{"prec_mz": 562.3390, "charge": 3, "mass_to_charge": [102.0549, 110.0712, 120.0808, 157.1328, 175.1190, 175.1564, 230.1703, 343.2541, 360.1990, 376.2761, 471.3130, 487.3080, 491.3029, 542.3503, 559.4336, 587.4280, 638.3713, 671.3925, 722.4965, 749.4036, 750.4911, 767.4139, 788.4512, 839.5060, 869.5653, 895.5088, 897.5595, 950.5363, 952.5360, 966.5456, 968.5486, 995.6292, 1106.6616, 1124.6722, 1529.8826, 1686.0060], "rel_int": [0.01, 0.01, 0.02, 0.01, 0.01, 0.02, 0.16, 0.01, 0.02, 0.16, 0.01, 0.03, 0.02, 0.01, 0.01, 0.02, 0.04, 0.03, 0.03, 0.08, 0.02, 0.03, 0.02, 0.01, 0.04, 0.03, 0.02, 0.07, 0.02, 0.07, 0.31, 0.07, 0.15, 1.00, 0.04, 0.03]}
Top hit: (tmt)-K(tmt)YFPQ(deam)WK(tmt) (about even)
Observed mass: 1683.995 Da
Peak labels: y1 at 376.2761, y4 at 788.4512, b1 at 587.4280, b2 at 750.4911, b3 at 897.5595, a1 at 559.4336, a2 at 722.4965, a3 at 869.5653, imm(F) at 120.0808, cleaved tag at 230.1703

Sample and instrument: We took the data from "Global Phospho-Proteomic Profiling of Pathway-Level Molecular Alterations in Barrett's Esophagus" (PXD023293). The sample was taken from Homo sapiens. Experimental condition: material: esophageal biopsy; multiplexed: Barrett's esophagus, paired adjacent normal and non-Barrett's control biopsies. Digestion was done with trypsin. MS/MS acquired on Q Exactive HF-X. Multiply charged fragments may be listed at their singly charged m/z, since the data were charge-deconvoluted.